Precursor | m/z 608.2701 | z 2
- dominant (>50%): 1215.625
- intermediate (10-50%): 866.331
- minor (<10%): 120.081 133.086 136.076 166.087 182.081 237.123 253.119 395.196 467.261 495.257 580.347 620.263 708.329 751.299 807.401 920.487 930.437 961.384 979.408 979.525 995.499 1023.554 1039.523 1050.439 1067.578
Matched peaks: b7 866.33, immonium F 120.08, b8 979.41, y1 166.09, b9 1050.44, b5 620.26, b8-H2O 961.38, b6 751.30, y2 237.12
Best match: HHDMVMDLAF
Confidence: confident, 99%
Theoretical neutral mass: 1214.5212 Da
Precursor error: +3.6 ppm
Intensity explained: 19%
Backbone bonds with an ion: 5 of 9
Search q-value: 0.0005
Protein: WD repeat-containing protein 75 (WDR75, Q8IWA0)
Protein positions: 247-256
Stretches of unproven order: H1-V5

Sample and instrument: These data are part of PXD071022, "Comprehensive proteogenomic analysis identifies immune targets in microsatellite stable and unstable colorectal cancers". The specimen is from Homo sapiens. The sample: material: primary tumor tissue (colon); clinical group: colorectal adenocarcinoma; extract: HLA class I peptides (W6/32 immunoprecipitation). The peptides were not produced by a protease digestion step. The mass spectrometer was Orbitrap Ascend.